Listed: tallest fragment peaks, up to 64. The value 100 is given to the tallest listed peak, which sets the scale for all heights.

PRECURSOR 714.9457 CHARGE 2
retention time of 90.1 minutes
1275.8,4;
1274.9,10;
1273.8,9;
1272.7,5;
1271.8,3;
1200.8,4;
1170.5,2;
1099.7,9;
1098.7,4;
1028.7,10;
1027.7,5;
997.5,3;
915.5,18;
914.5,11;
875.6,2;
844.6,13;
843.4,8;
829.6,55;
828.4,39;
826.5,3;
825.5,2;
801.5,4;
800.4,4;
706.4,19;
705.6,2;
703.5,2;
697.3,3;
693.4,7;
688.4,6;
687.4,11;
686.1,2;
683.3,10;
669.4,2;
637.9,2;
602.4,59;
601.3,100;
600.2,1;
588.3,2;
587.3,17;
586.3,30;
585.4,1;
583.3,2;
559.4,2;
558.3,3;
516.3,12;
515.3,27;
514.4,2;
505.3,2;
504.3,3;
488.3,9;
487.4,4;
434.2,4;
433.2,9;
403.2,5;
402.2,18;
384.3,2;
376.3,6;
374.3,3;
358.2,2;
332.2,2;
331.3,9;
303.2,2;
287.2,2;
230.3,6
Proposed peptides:
1. [+229.1629]-TALAEIPAGK[+229.1629] (confidence 0.99)
Molecular formula: C59[13C]8H115N13[15N]2O18
Calculated mass: 1427.8754 Da
Intensity explained: 50%
Protein's organism: Paratrimastix pyriformis
Observed mass: 1427.877 Da
Residues the ladder does not order: E5-I6
Ion assignments: a1 303.2 | b1 331.3 | y1-H2O 358.2 | a2 374.3 | y1 376.3 | b2-H2O 384.3 | b2 402.2 | b2 isotope 403.2 | y2 433.2 | y3 504.3 | b3 515.3 | b3 isotope 516.3 | a4 558.3 | y4-H2O 583.3 | b4 586.3 | y4 601.3 | a5 687.4 | a6 800.4 | y6-H2O 825.5 | y6-NH3 826.5 | b6 828.4 | y6 843.4 | y7 914.5 | y8 1027.7 | y9 1098.7

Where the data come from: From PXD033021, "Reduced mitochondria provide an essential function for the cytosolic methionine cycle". The specimen is from Paratrimastix pyriformis. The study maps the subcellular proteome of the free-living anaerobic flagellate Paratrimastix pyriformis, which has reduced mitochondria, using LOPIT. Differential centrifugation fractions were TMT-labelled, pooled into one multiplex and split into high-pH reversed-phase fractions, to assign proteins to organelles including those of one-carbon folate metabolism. Conditions of this sample: material: cells; tmt channels: differential centrifugation subcellular fractions (LOPIT). Digestion protease: trypsin. Instrument: Orbitrap Fusion (fragmentation by CID). Expect fragment mass errors of up to 0.5 m/z.